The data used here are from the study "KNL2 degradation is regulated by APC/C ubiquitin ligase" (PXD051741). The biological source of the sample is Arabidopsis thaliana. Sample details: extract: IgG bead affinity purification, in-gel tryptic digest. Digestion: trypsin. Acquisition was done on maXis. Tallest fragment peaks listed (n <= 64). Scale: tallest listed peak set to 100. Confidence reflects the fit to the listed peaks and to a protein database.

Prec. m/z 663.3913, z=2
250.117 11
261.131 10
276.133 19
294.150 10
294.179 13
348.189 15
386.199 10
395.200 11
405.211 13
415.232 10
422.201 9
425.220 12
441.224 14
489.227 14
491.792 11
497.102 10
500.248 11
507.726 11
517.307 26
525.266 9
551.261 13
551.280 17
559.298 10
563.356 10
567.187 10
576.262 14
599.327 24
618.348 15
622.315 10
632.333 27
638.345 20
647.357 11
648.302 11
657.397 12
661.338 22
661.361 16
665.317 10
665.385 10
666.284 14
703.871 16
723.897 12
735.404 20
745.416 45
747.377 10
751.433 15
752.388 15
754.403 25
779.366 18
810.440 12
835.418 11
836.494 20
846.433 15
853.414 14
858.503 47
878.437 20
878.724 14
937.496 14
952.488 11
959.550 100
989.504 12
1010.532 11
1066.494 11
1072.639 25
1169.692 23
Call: GVPITLLDTAGIR
Reliability: 99%
Mods: none; Molecular formula: C59H104N16O18; Theoretical neutral mass: 1324.7715 Da; Share of listed intensity explained: 29%
Fragment annotation:
250.117 11 n/a
261.131 10 n/a
276.133 19 n/a
294.150 10 n/a
294.179 13 n/a
348.189 15 n/a
386.199 10 n/a
395.200 11 n/a
405.211 13 n/a
415.232 10 n/a
422.201 9 n/a
425.220 12 n/a
441.224 14 n/a
489.227 14 n/a
491.792 11 n/a
497.102 10 n/a
500.248 11 n/a
507.726 11 n/a
517.307 26 y5
525.266 9 n/a
551.261 13 n/a
551.280 17 n/a
559.298 10 n/a
563.356 10 b6-H2O
567.187 10 n/a
576.262 14 n/a
599.327 24 n/a
618.348 15 n/a
622.315 10 n/a
632.333 27 y6
638.345 20 n/a
647.357 11 n/a
648.302 11 n/a
657.397 12 n/a
661.338 22 n/a
661.361 16 n/a
665.317 10 n/a
665.385 10 n/a
666.284 14 n/a
703.871 16 n/a
723.897 12 n/a
735.404 20 n/a
745.416 45 y7
747.377 10 n/a
751.433 15 n/a
752.388 15 n/a
754.403 25 n/a
779.366 18 n/a
810.440 12 n/a
835.418 11 n/a
836.494 20 n/a
846.433 15 n/a
853.414 14 n/a
858.503 47 y8
878.437 20 n/a
878.724 14 n/a
937.496 14 n/a
952.488 11 n/a
959.550 100 y9
989.504 12 n/a
1010.532 11 n/a
1066.494 11 n/a
1072.639 25 y10
1169.692 23 y11
Probable second peptide in the scan: ELAFQLAEQFK/2 at m/z 662.35, with y2 294.18, y4 551.28, y5 622.32, y6 735.40, y8 1010.53